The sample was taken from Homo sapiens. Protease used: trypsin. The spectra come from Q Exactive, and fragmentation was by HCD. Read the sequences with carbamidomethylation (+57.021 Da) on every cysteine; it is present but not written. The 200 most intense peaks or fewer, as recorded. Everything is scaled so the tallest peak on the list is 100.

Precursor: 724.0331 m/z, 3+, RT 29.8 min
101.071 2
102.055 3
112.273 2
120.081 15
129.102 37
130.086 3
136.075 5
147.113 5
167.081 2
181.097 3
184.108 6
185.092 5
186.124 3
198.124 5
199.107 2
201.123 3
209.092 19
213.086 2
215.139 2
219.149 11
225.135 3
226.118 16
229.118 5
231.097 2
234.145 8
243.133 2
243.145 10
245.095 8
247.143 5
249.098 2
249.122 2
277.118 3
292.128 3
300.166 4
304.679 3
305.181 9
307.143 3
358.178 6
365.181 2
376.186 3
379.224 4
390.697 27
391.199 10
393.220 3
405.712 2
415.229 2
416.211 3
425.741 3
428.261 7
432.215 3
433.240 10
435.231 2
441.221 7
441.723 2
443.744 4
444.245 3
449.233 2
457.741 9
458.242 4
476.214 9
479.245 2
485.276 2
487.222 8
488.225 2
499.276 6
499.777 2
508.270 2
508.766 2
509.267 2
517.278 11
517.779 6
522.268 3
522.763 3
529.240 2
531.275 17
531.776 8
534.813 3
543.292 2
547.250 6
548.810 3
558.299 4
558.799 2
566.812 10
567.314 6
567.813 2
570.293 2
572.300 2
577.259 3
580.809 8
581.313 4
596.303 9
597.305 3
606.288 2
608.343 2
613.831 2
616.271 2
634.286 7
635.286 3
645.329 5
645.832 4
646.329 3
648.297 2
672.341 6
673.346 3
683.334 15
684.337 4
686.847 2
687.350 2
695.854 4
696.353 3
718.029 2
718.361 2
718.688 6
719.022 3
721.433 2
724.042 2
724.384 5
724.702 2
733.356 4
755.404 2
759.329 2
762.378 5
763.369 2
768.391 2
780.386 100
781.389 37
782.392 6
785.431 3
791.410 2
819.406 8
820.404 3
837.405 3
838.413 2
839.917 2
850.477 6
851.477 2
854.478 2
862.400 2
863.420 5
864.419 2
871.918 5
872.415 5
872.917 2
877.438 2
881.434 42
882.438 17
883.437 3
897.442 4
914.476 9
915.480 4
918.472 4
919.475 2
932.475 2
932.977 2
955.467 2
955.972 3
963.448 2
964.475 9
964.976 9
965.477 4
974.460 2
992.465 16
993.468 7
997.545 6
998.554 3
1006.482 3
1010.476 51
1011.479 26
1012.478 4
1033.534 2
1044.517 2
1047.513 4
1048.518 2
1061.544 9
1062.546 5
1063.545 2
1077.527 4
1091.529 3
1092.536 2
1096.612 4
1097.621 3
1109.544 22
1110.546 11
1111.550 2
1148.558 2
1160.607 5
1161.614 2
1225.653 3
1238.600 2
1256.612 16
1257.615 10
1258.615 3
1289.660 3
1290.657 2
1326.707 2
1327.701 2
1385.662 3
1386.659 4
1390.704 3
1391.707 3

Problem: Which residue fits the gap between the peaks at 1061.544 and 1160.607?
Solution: Difference 99.063, in line with valine (V) (residue mass 99.068).

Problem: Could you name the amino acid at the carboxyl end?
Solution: Residue: lysine (K).

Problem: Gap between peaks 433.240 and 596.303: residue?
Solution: Measured gap 163.063 versus residue mass 163.063: a match to tyrosine (Y).

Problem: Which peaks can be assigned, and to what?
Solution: 101.071 immonium Q | 102.055 immonium E | 120.081 immonium F | 129.102 y1-H2O | 130.086 y1-NH3 | 136.075 immonium Y | 147.113 y1 | 167.081 internal PS-H2O | 181.097 internal TP-H2O | 185.092 internal PS | 186.124 internal KG | 199.107 internal TP | 201.123 internal VE-CO | 213.086 internal ET-H2O | 215.139 internal LE-CO | 219.149 internal FV-CO | 225.135 b2-H2O | 226.118 b2-NH3 | 229.118 internal VE | 231.097 internal ET | 234.145 y2 | 243.133 internal LE | 243.145 b2 | 245.095 internal PM[Oxidation] | 247.143 internal FV | 249.122 internal EF-CO | 277.118 internal EF | 292.128 internal YQ | 300.166 b3 | 305.181 y3 | 358.178 internal PM[Oxidation]L | 376.186 internal EFV | 390.697 y7++ | 391.199 y7++ 13C | 393.220 b7++ | 415.229 y4-H2O | 416.211 y4-NH3 | 428.261 b4 | 432.215 y8-H2O++ | 433.240 y4 | 441.221 y8++ | 441.723 y8++ 13C | 449.233 b8-NH3++ | 457.741 b8++ | 458.242 b8++ 13C | 476.214 internal PSYQ | 487.222 internal PM[Oxidation]LE | 488.225 internal PM[Oxidation]LE 13C | 522.268 b9-H2O++ | 522.763 b9-NH3++ | 531.275 b9++ | 531.776 b9++ 13C | 547.250 internal PSYQA | 572.300 b10-NH3++ | 580.809 b10++ | 581.313 b10++ 13C | 596.303 y5 | 597.305 y5 13C | 634.286 internal PM[Oxidation]LEF | 635.286 internal PM[Oxidation]LEF 13C | 645.329 b11++ | 645.832 b11++ 13C | 646.329 b11++ 13C2 | 683.334 y6 | 684.337 y6 13C | 686.847 b12-H2O++ | 687.350 b12-H2O++ 13C | 695.854 b12++ | 696.353 b12++ 13C | 718.029 precursor-H2O+++ | 718.361 precursor-H2O+++ 13C | 721.433 b7-CH4SO | 733.356 internal PM[Oxidation]LEFV | 762.378 y7-H2O | 780.386 y7 | 781.389 y7 13C | 782.392 y7 13C2 | 785.431 b7 | 839.917 y15-CH4SO++ | 850.477 b8-CH4SO | 851.477 b8-CH4SO 13C | 863.420 y8-H2O | 864.419 y8-H2O 13C | 871.918 y15++ | 872.415 y15++ 13C | 872.917 y15++ 13C2 | 881.434 y8 | 882.438 y8 13C | 883.437 y8 13C2 | 897.442 b8-NH3 | 914.476 b8 | 915.480 b8 13C | 932.475 y17-CH4SO++ | 932.977 y17-CH4SO++ 13C | 955.467 y17-H2O++ | 955.972 y17-H2O++ 13C | 964.475 y17++ | 964.976 y17++ 13C | 965.477 y17++ 13C2 | 992.465 y9-H2O | 993.468 y9-H2O 13C | 997.545 b9-CH4SO | 998.554 b9-CH4SO 13C | 1010.476 y9 | 1011.479 y9 13C | 1012.478 y9 13C2 | 1044.517 b9-NH3 | 1061.544 b9 | 1062.546 b9 13C | 1063.545 b9 13C2 | 1091.529 y10-H2O | 1092.536 y10-H2O 13C | 1096.612 b10-CH4SO | 1097.621 b10-CH4SO 13C | 1109.544 y10 | 1110.546 y10 13C | 1111.550 y10 13C2 | 1160.607 b10 | 1161.614 b10 13C | 1225.653 b11-CH4SO | 1238.600 y11-H2O | 1256.612 y11 | 1257.615 y11 13C | 1258.615 y11 13C2 | 1289.660 b11 | 1290.657 b11 13C | 1326.707 b12-CH4SO | 1327.701 b12-CH4SO 13C | 1385.662 y12 | 1386.659 y12 13C | 1390.704 b12 | 1391.707 b12 13C

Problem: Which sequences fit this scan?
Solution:
1. NKGKPM[Oxidation]LEFVETPSYQASK	0.99

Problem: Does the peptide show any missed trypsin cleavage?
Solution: The peptide has 1, after K2.

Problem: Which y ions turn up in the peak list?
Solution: y1, y2, y3, y4, y5, y6, y7, y8, y9, y10, y11, y12, y15 and y17.